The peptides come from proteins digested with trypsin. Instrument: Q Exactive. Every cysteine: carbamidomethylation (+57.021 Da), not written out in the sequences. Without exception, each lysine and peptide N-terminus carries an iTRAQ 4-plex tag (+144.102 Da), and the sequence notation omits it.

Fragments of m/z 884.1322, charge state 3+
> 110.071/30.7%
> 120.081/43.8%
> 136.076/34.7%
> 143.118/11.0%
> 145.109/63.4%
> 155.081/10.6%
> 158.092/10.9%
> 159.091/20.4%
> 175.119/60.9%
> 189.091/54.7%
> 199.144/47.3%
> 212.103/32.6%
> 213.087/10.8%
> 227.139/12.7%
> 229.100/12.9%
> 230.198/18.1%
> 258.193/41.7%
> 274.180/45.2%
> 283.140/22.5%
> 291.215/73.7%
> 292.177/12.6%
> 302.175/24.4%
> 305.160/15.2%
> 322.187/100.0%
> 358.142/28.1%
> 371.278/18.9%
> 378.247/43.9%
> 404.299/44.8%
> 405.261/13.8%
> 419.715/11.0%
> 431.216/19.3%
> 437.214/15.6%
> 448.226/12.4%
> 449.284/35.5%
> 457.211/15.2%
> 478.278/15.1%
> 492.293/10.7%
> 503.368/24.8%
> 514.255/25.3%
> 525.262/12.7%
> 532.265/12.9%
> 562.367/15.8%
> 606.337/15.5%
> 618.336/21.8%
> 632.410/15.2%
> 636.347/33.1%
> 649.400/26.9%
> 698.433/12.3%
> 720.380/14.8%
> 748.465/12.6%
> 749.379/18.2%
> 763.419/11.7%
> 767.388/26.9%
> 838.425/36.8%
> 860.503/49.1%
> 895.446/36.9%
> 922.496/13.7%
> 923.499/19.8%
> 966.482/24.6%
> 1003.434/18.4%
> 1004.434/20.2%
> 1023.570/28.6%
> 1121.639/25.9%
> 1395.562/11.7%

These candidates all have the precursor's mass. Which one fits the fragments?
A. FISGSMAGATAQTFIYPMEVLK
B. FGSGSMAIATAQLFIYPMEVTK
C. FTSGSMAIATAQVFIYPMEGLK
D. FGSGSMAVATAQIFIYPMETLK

A fits best. How many b and y ions does each candidate match? 14 for A, 5 for B, 3 for C and 3 for D.

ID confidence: 99%
Fragment matches:
291.215,y(1)
404.299,y(2)
503.368,y(3)
632.410,y(4)
860.503,y(6)
1023.570,y(7)
292.177,b(1)
405.261,b(2)
492.293,b(3)
636.347,b(5)
767.388,b(6)
838.425,b(7)
895.446,b(8)
966.482,b(9)
618.336,b(5)-H2O
749.379,b(6)-H2O
358.142,internal PME
457.211,internal PMEV
120.081,imm F
136.076,imm Y
145.109,whole tag